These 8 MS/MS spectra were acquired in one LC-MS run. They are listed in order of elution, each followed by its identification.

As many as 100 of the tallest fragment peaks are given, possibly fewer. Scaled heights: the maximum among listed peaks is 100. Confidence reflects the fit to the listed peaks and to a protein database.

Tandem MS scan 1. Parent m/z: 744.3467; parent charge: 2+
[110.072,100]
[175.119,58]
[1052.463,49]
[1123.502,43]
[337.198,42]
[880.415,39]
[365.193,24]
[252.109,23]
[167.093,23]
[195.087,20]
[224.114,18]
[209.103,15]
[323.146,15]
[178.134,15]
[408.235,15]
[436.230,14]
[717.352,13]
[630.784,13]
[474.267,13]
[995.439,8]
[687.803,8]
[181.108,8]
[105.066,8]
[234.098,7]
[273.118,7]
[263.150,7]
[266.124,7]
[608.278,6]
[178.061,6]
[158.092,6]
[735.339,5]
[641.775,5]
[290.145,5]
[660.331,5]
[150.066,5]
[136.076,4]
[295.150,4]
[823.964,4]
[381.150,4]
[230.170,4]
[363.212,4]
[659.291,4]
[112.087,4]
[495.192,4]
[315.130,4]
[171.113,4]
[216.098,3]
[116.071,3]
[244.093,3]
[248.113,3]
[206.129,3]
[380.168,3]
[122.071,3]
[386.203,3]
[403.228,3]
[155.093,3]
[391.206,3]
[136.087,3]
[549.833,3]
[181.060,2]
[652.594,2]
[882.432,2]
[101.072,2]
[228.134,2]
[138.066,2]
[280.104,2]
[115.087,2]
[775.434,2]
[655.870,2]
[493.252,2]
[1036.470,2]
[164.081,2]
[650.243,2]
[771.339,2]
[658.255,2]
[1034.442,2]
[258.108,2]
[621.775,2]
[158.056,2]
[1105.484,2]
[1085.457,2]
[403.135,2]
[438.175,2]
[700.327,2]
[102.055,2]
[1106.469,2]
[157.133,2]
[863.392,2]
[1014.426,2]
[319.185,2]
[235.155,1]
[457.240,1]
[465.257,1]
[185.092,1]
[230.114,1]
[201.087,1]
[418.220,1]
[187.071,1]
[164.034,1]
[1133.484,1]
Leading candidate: IGGHAGDYGGEALDR
ID confidence: secure, 99%
Theoretical neutral mass: 1486.6801 Da
Backbone bonds with an ion: 13 of 14
Measured neutral mass: 1486.679 Da
Order not shown by the fragments: G10-E11
Peak assignments: immonium E (102.055), immonium H (110.072), immonium R-NH3 (112.087), immonium Y (136.076), y(1)-NH3 (158.092), internal GH-CO (167.093), b(2) (171.113), y(1) (175.119), internal HA-CO (181.108), internal GE (187.071), internal GH (195.087), internal EA (201.087), internal HA (209.103), b(3) (228.134), internal AGD (244.093), internal GGH (252.109), internal GEA (258.108), internal GHA (266.124), y(2)-NH3 (273.118), y(2) (290.145), internal GGEA (315.130), internal GGHA (323.146), a(4) (337.198), b(4) (365.193), internal HAGD (381.150), y(3)-NH3 (386.203), y(3) (403.228), a(5) (408.235), b(5)-H2O (418.220), b(5) (436.230), y(4)-NH3 (457.240), a(6) (465.257), y(4) (474.267), b(6) (493.252), b(7) (608.278), y(12)-H2O++ (621.775), y(12)++ (630.784), y(13)++ (659.291), y(6) (660.331), y(14)++ (687.803), y(7)-NH3 (700.327), y(7) (717.352), p-H2O++ (735.339), b(8) (771.339), y(8)-NH3 (863.392), y(8) (880.415), y(9) (995.439), b(11) (1014.426), y(10) (1052.463), b(12) (1085.457), y(11)-H2O (1105.484), y(11)-NH3 (1106.469), y(11) (1123.502)

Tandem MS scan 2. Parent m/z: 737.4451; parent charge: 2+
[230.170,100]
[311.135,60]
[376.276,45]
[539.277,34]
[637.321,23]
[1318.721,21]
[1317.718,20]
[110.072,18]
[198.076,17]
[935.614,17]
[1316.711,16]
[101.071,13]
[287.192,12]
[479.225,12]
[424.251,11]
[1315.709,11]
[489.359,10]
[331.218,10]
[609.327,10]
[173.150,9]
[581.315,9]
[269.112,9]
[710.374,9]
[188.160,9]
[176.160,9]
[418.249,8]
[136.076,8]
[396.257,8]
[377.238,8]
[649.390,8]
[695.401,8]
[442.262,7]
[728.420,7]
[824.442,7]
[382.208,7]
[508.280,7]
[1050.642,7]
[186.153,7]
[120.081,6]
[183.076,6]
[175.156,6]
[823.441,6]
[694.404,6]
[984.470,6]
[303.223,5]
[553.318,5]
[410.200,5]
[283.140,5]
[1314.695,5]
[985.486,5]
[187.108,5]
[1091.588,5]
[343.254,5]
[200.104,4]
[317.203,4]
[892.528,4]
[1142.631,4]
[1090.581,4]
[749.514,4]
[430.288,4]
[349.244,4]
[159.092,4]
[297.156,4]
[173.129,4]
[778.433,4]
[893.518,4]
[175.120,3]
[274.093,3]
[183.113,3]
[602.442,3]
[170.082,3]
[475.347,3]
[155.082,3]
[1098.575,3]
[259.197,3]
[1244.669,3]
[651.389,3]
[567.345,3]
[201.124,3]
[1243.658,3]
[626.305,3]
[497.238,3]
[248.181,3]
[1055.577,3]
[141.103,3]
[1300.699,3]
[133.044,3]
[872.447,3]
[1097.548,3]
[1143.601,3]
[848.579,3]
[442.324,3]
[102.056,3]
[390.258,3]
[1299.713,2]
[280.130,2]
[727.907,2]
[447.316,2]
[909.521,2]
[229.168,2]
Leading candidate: [TMT6plex]-GHN[Deamidated]SVFLLK[TMT6plex]
ID confidence: secure, 99%
Theoretical neutral mass: 1472.8757 Da
Backbone bonds with an ion: 8 of 8
Measured neutral mass: 1472.876 Da
Order not shown by the fragments: none
Peak assignments: immonium H (110.072), immonium F (120.081), intact tag (230.170), a(1) (259.197), b(1) (287.192), y(1) (376.276), a(2) (396.257), b(2) (424.251), y(2) (489.359), b(3) (539.277), y(3) (602.442), b(4) (626.305), y(4) (749.514), y(5) (848.579), b(6) (872.447), y(6) (935.614), y(7) (1050.642)

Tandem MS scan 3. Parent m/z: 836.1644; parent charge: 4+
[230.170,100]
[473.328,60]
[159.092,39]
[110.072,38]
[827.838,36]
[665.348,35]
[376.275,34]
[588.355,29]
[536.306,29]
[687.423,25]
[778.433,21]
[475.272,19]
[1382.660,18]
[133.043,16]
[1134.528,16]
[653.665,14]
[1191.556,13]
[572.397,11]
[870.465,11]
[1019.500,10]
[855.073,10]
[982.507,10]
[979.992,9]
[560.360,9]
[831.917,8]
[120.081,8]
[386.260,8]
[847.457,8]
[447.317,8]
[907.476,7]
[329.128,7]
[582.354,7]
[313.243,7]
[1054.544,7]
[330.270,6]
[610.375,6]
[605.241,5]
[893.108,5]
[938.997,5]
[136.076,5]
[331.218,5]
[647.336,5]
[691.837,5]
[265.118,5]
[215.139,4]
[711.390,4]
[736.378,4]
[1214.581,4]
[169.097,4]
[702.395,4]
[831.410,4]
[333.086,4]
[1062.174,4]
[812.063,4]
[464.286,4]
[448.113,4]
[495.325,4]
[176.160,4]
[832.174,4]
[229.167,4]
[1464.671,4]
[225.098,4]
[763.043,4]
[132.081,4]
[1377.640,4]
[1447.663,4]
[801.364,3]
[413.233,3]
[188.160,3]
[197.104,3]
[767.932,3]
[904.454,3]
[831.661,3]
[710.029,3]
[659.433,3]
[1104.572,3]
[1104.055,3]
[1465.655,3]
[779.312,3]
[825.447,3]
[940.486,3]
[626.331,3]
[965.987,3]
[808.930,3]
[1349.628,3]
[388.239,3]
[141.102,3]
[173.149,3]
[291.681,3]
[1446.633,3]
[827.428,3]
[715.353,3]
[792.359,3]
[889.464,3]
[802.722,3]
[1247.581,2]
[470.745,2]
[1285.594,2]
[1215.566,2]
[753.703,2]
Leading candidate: [TMT6plex]-TGSIVC[Carbamidomethyl]GDDGWSHK[TMT6plex]PAC[Carbamidomethyl]FEIEC[Carbamidomethyl]K[TMT6plex] picked at isotope +1
ID confidence: secure, 99%
Theoretical neutral mass: 3339.6295 Da
Backbone bonds with an ion: 20 of 22
Taxon: Canis lupus
Measured neutral mass: 3340.628 Da (M+1 peak)
Order not shown by the fragments: G7-D8, P15-A16
Peak assignments: immonium H (110.072), immonium F (120.081), immonium C(cam) (133.043), internal PA-CO (141.102), immonium W (159.092), internal PA (169.097), internal SH-CO (197.104), internal SH (225.098), intact tag (230.170), internal PAC[Carbamidomethyl] (329.128), b(1) (331.218), internal C[Carbamidomethyl]GD (333.086), y(1) (376.275), b(2) (388.239), internal C[Carbamidomethyl]GDD (448.113), b(3) (475.272), internal HK[TMT6plex] (495.325), y(2) (536.306), a(4) (560.360), internal SHK[TMT6plex] (582.354), b(4) (588.355), internal PAC[Carbamidomethyl]FE (605.241), y(11)+++ (626.331), y(3)-H2O (647.336), b(14)+++ (653.665), a(5) (659.433), y(3) (665.348), b(5) (687.423), y(9)++ (691.837), y(14)+++ (736.378), b(17)+++ (763.043), y(4) (778.433), b(13)-H2O++ (792.359), b(13)++ (801.364), b(18)+++ (812.063), p-H2O++++ (831.410), p-NH3++++ (831.661), p-NH3++++ isotope (831.917), p-NH3++++ 2nd isotope (832.174), b(6) (847.457), b(19)+++ (855.073), y(10)++ (870.465), y(5)-H2O (889.464), y(5) (907.476), y(11)++ (938.997), b(14)++ (979.992), y(12)++ (982.507), b(8) (1019.500), y(6) (1054.544), y(14)++ (1104.055), b(9) (1134.528), b(10) (1191.556), y(7) (1214.581), a(11) (1349.628), b(11) (1377.640), y(9) (1382.660), b(12) (1464.671)

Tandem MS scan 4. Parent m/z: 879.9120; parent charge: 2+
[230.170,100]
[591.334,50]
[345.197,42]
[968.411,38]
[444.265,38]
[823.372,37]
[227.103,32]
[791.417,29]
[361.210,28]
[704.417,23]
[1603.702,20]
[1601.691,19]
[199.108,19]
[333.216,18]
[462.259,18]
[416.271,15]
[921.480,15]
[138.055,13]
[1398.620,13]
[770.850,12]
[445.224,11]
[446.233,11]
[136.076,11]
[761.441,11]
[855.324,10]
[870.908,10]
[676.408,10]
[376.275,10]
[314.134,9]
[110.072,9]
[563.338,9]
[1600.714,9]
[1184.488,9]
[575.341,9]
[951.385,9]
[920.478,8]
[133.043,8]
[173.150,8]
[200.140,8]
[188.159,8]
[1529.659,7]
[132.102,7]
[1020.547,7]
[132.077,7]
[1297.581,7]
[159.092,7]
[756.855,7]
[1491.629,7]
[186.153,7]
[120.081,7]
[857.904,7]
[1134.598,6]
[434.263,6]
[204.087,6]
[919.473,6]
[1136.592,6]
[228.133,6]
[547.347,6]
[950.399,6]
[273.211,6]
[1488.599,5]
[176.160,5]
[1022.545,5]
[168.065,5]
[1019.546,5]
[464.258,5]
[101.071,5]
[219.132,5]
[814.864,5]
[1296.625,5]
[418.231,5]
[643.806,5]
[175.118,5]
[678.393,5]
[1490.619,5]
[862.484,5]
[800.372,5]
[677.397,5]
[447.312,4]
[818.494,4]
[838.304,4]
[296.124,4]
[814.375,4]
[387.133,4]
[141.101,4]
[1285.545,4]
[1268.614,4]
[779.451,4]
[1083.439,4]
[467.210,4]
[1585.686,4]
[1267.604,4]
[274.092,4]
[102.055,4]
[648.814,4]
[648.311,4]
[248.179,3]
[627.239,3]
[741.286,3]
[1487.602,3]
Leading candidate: [TMT6plex]-MTITDQVNC[Carbamidomethyl]PESL with a sodium ion in place of a proton (+21.982 Da); the site is not settled
ID confidence: probable, 90%
Measured neutral mass: 1757.809 Da
Peak assignments: immonium Q (101.071), y(1) (132.102), immonium C(cam) (133.043), y(2) (219.132), intact tag (230.170), a(1) (333.216), b(1) (361.210), a(2) (434.263), b(2) (462.259), y(4) (467.210), a(3) (547.347), b(3) (575.341), y(5) (627.239), y(6) (741.286), b(5) (791.417), p-H2O++ (870.908), b(6) (919.473), y(8)-H2O (950.399), y(8)-NH3 (951.385), y(8) (968.411), y(9) (1083.439), y(10) (1184.488), y(11) (1297.581), y(12) (1398.620)

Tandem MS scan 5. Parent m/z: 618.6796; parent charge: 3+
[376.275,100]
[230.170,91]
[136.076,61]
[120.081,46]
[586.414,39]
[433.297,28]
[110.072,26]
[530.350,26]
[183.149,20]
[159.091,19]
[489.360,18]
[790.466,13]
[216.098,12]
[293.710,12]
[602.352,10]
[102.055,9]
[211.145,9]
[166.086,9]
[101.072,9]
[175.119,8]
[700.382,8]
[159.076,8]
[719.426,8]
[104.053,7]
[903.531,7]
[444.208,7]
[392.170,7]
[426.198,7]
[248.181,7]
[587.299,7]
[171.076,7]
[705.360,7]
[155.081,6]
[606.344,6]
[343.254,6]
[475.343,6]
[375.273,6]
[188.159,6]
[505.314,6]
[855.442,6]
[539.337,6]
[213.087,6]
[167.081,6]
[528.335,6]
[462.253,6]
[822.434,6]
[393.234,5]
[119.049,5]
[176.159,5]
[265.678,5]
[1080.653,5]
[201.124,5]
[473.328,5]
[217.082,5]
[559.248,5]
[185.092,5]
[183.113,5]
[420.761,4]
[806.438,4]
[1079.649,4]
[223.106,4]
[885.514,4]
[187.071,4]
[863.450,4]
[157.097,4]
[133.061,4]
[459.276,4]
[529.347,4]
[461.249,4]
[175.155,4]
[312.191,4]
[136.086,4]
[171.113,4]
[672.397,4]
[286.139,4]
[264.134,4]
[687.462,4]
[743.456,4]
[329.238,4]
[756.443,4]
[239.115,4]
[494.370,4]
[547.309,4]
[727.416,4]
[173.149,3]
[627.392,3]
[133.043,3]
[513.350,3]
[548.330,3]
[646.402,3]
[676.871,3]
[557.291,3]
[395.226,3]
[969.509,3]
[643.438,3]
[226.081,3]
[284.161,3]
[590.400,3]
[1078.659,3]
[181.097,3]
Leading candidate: TGGLDLPSPITDTPLK[TMT6plex]
ID confidence: probable, 90%
Theoretical neutral mass: 1853.0349 Da
Backbone bonds with an ion: 9 of 15
Taxon: Canis lupus
Measured neutral mass: 1853.017 Da
Order not shown by the fragments: T1-G2, L4-D5, P7-I10, T11-D12
Peak assignments: b(2) (159.076), b(3) (216.098), intact tag (230.170), internal GLD (286.139), y(3)++ (293.710), internal PIT (312.191), y(1) (376.275), y(5)-NH3++ (393.234), internal LPSP (395.226), b(5)-H2O (426.198), b(5) (444.208), y(2) (489.360), y(8)-H2O++ (548.330), b(6) (557.291), y(3) (586.414), y(4) (687.462), y(6) (903.531)

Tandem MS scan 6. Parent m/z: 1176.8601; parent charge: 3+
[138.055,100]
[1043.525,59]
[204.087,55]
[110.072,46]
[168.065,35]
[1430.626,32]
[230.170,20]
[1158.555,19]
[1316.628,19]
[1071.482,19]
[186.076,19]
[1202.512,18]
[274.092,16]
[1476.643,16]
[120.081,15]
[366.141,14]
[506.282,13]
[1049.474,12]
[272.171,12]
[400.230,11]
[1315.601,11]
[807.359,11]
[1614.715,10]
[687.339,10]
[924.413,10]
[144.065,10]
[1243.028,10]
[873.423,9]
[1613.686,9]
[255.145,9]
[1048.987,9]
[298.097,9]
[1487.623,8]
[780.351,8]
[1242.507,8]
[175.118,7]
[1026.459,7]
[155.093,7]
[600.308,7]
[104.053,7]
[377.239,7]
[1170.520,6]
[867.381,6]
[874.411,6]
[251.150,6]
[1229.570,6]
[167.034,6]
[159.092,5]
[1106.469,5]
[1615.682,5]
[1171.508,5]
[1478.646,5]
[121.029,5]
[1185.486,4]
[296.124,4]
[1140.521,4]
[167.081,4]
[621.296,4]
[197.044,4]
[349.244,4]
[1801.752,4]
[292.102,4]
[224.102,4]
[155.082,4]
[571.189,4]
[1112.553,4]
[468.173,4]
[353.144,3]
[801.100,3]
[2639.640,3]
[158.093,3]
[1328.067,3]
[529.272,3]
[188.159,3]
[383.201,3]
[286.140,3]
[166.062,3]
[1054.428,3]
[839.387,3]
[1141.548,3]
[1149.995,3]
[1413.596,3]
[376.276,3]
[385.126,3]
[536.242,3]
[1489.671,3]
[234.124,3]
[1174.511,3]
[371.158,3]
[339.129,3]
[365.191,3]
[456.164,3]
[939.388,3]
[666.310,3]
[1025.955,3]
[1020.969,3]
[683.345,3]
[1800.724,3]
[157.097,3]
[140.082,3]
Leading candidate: [TMT6plex]-FEC[Carbamidomethyl]NSGFMLDGPSEIHC[Carbamidomethyl]SAN[Deamidated]GIWSAEQPR picked at isotope +2
ID confidence: probable, 90%
Theoretical neutral mass: 3525.5591 Da
Backbone bonds with an ion: 24 of 28
Taxon: Canis lupus
Measured neutral mass: 3527.558 Da (M+2 peak)
Order not shown by the fragments: P12-I15, G21-I22
Peak assignments: immonium M (104.053), immonium H (110.072), immonium F (120.081), internal GP (155.082), y(1)-NH3 (158.093), immonium W (159.092), y(1) (175.118), intact tag (230.170), internal IH (251.150), y(2)-NH3 (255.145), y(2) (272.171), internal LDG (286.140), internal HC[Carbamidomethyl] (298.097), a(1) (349.244), internal GPSE (371.158), b(1) (377.239), y(3)-NH3 (383.201), internal HC[Carbamidomethyl]S (385.126), y(3) (400.230), internal HC[Carbamidomethyl]SA (456.164), b(2) (506.282), y(4) (529.272), y(5) (600.308), b(3) (666.310), y(6) (687.339), b(4) (780.351), y(14)++ (807.359), a(5) (839.387), b(5) (867.381), y(7) (873.423), b(6) (924.413), b(16)++ (1025.955), b(16)++ isotope (1026.459), y(9) (1043.525), y(19)++ (1048.987), b(7) (1071.482), y(20)++ (1106.469), y(10)-H2O (1140.521), y(10) (1158.555), p-NH3+++ (1170.520), b(8)-NH3 (1185.486), b(8) (1202.512), y(11) (1229.570), b(20)++ (1242.507), b(9) (1315.601), y(12) (1316.628), b(10)-NH3 (1413.596), b(10) (1430.626), y(13) (1476.643), b(11) (1487.623), y(14) (1613.686)

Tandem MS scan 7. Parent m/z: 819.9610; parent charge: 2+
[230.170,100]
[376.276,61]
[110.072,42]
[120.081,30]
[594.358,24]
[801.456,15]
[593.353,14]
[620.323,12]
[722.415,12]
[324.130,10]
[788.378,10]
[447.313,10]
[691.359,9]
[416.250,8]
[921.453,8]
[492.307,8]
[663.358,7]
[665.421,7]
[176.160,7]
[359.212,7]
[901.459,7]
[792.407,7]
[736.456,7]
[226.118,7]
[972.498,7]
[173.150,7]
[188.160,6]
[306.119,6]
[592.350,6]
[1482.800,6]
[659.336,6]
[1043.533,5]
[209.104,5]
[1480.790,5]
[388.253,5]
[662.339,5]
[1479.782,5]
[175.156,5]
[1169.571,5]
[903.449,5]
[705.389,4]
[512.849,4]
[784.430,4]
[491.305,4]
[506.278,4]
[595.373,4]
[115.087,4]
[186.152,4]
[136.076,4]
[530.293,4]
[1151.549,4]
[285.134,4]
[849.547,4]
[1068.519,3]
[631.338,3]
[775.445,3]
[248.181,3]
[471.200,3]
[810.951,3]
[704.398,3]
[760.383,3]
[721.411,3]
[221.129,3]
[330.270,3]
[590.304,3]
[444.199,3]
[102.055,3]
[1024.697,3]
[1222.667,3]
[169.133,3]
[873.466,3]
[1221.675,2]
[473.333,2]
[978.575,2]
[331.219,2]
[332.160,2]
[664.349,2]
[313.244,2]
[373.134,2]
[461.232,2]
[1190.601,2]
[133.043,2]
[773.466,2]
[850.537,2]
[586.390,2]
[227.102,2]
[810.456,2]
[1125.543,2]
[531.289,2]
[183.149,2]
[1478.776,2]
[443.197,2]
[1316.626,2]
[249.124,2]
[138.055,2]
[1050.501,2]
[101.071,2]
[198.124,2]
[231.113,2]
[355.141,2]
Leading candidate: [TMT6plex]-WNEELAAFAK[TMT6plex] picked at isotope +2
ID confidence: secure, 99%
Theoretical neutral mass: 1635.9026 Da
Backbone bonds with an ion: 9 of 9
Measured neutral mass: 1637.907 Da (M+2 peak)
Order not shown by the fragments: none
Peak assignments: immonium E (102.055), immonium F (120.081), intact tag (230.170), internal NEE (373.134), y(1) (376.276), a(1) (388.253), b(1) (416.250), y(2) (447.313), b(2) (530.293), a(3) (631.338), b(3) (659.336), y(4) (665.421), y(5) (736.456), a(4) (760.383), b(4) (788.378), y(6) (849.547), a(5) (873.466), b(5) (901.459), b(6) (972.498), y(7) (978.575), b(7) (1043.533), b(8) (1190.601), y(9) (1221.675)

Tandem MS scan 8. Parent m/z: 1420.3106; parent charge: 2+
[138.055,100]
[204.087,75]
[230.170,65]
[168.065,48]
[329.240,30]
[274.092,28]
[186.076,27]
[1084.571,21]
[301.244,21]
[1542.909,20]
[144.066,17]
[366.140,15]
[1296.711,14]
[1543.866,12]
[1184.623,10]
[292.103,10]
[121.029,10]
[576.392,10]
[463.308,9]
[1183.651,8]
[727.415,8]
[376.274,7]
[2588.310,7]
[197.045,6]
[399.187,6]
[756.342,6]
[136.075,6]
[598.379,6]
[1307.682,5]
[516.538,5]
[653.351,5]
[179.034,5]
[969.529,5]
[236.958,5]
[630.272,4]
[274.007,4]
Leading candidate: [TMT6plex]-VPTAELEDVLPLAEEINTVLSK[TMT6plex] picked at isotope +1
ID confidence: probable, 90%
Theoretical neutral mass: 2837.6043 Da
Backbone bonds with an ion: 10 of 21
Taxon: Canis lupus
Measured neutral mass: 2838.607 Da (M+1 peak)
Order not shown by the fragments: P2-A4, L6-E7, P11-V19
Peak assignments: intact tag (230.170), a(1) (301.244), b(1) (329.240), y(1) (376.274), internal PTAE (399.187), y(2) (463.308), y(3) (576.392), b(4) (598.379), internal PLAEEI (653.351), b(5) (727.415), b(7) (969.529), b(8) (1084.571), b(9) (1183.651), b(10) (1296.711), y(12) (1542.909)

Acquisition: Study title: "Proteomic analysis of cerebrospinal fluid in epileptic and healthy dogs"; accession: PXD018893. This sample is of Canis lupus familiaris origin. Sample conditions: material: cerebrospinal fluid. Peptides were generated by digestion with trypsin. Acquisition instrument: Q Exactive Plus.